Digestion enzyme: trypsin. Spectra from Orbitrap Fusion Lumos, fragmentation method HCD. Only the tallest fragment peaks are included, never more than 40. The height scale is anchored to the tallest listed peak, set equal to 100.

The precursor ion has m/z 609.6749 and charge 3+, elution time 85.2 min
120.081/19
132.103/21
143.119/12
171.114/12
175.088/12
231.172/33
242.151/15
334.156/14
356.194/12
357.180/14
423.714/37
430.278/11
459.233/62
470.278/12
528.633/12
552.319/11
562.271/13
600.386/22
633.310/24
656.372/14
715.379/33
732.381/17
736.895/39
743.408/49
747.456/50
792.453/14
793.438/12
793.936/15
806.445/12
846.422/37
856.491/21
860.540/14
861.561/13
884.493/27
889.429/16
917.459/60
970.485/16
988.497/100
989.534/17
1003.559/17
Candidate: QLLPDGSLFISSVVHSK (prob. 90%)
Mods: none
Formula: C83H135N21O25
Share of listed intensity explained: 25%
Cleavages seen: 7 of 16
Neutral mass: 1826.003 Da
Order not shown by the fragments: Q1-L2, P4-L8, S12-V13, V14-K17
Peak labels:
y4: 470.278
y6 +SV: 656.372
y7 +S: 743.408
y8 +I: 856.491
y9 +F: 1003.559
y14++: 736.895
y15++ +L: 793.438
b2 +QL: 242.151
y5-NH3: 552.319
b8-H2O: 806.445
immonium F: 120.081
y15++ iso1: 793.936
Further peaks fit a co-eluting peptide: AGVEIFAVVVGR (2+, m/z 608.86): b4 357.180, y4 430.278, y6 600.386, y7 747.456, y8 860.540